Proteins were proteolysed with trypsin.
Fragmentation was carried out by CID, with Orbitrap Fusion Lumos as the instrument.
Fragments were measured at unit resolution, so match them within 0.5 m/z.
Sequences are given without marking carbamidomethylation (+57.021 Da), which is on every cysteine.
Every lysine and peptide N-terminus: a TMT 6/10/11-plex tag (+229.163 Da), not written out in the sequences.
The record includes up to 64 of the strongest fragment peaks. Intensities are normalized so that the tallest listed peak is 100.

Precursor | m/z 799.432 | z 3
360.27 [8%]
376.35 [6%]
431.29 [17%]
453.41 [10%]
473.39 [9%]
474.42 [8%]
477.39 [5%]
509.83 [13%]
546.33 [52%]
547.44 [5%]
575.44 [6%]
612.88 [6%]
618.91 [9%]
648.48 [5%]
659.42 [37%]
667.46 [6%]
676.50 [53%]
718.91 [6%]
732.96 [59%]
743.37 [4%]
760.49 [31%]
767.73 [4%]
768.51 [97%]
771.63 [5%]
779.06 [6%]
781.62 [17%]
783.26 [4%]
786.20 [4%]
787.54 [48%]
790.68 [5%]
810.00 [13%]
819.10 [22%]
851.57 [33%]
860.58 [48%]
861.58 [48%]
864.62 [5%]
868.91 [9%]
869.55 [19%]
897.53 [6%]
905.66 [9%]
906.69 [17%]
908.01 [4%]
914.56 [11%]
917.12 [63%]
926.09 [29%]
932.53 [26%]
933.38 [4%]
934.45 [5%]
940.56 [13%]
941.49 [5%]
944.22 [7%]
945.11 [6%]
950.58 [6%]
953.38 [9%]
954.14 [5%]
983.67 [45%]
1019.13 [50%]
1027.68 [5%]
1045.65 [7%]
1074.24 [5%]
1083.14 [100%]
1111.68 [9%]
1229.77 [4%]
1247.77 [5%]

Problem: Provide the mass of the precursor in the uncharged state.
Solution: 2395.274 Da, found by subtracting 1.00728 from the m/z and multiplying the difference by 3.

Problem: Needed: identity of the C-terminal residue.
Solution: Arginine (R)

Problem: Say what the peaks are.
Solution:
y3 +QGR	360.27
y4 +A	431.29
y5 +D	546.33
y6 +L	659.42
y7 +T	760.49
y8 +T	861.58
y9 +A	932.53
y10 +L	1045.65
y12 +SD	1247.77
b6	905.66
b6(2+)	453.41
b7(2+) +L	509.83
b9(2+) +MS	618.91
b10(2+) +D	676.50
b11(2+) +L	732.96
b12(2+) +A	768.51
b13(2+) +T	819.10
b14(2+) +T	869.55
b15(2+) +L	926.09
b16(2+) +D	983.67
b17(2+) +A	1019.13
b18(2+) +Q	1083.14
b19(2+) +G	1111.68
y9-H2O	914.56
b10-H2O(2+)	667.46
b13-H2O(2+)	810.00
b14-H2O(2+)	860.58
b15-H2O(2+)	917.12
b18-H2O(2+)	1074.24
y5 13C	547.44
y9 13C	933.38

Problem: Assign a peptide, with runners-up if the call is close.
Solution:
* HPQTIVLMSDLATTLDAQGR (99%)